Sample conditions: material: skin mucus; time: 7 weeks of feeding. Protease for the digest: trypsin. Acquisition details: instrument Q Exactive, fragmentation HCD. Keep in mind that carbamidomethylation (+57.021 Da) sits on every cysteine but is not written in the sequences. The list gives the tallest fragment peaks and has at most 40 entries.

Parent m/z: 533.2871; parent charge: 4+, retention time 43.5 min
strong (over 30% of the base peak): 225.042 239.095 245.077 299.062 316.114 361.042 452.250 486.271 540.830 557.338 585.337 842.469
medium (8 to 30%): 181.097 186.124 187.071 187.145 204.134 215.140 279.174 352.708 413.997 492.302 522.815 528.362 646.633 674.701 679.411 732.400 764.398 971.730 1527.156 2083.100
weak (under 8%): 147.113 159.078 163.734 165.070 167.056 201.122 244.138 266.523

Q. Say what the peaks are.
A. 147.113 [y(1)], 204.134 [y(2)], 452.250 [y(4)], 679.411 [y(6)], 842.469 [y(7)], 215.140 [b(2)], 186.124 [b(3)++], 486.271 [b(4)], 585.337 [b(5)], 732.400 [b(6)], 764.398 [y(13)-H2O++], 187.145 [a(2)], 557.338 [a(5)], 316.114 [ADE internal]

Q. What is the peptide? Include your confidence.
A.
1. TIRDVFADELQYKVTFGK | almost certain, 99%

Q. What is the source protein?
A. Tissue factor (f3a, A0A1S3NBI6), residues 168 to 185.

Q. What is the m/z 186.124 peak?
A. mz=186.124; ion=b(3)++; description=the first 3 residues (TIR), charge 2+

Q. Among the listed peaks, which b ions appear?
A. b2, b3, b4, b5 and b6.